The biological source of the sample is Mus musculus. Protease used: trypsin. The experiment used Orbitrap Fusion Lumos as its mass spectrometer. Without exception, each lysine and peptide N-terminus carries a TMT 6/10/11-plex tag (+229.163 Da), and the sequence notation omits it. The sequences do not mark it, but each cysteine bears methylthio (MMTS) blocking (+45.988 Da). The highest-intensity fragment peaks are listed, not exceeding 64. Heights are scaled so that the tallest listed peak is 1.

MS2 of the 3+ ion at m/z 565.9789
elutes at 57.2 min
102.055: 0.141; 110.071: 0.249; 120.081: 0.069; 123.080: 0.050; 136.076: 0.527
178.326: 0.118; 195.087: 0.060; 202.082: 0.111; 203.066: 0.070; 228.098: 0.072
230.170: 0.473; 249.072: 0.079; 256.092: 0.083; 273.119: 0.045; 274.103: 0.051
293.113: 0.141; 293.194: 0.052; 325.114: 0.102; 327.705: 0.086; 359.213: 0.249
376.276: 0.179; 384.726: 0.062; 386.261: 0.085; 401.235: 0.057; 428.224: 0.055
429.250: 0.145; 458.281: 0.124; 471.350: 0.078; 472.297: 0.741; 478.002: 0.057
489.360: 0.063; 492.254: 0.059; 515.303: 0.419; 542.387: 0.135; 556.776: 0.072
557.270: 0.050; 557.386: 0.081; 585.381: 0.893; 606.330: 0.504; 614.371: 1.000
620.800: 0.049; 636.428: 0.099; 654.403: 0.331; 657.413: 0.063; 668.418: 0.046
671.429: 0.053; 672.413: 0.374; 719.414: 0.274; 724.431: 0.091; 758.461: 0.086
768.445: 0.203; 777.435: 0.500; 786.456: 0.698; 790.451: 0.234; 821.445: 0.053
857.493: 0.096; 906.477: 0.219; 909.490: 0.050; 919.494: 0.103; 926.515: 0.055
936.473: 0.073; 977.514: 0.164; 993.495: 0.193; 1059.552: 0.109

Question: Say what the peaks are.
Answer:
y2 249.072
y3 606.330
y4 719.414
y5 790.451
y6 919.494
b1 359.213
b2 458.281
b3 515.303
b4 614.371
b5 777.435
b6 906.477
b7 977.514
b9++ 724.431
int ALK 542.387
int ALKD 657.413
int EALK 671.429
imm(E) 102.055
imm(Y) 136.076
whole tag 230.170

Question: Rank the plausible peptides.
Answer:
- EVGVYEALKDD	99%

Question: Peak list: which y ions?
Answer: y2, y3, y4, y5 and y6.